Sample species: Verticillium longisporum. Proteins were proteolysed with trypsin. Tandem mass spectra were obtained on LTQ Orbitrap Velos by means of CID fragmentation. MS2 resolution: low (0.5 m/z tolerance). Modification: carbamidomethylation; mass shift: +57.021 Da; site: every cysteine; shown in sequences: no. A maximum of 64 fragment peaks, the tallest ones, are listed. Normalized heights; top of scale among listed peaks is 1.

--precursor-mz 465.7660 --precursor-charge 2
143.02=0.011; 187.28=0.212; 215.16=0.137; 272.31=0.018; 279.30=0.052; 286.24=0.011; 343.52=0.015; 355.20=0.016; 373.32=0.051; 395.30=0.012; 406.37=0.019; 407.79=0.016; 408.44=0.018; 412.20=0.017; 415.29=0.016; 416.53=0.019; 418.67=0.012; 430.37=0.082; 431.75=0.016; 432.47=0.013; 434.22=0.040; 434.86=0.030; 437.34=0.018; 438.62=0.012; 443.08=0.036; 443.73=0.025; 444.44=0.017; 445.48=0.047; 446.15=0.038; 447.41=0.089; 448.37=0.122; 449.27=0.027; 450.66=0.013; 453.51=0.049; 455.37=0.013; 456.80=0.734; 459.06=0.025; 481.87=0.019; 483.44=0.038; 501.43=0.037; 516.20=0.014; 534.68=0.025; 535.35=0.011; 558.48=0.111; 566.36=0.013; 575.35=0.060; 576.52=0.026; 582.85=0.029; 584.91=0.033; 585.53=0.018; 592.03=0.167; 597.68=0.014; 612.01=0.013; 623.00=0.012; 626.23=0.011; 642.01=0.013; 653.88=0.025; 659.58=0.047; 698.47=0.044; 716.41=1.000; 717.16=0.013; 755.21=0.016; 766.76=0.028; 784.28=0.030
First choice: TLGTGASPVK
Estimated probability: 0.99
Bonds covered: 3 of 9 | Termini: one end was not made by the enzyme
Interpreted peaks: 187.28 = a2 | 215.16 = b2 | 373.32 = b4 | 430.37 = y4 or b5 | 456.80 = precursor-H2O++ | 558.48 = y6 | 659.58 = y7 | 698.47 = y8-H2O | 716.41 = y8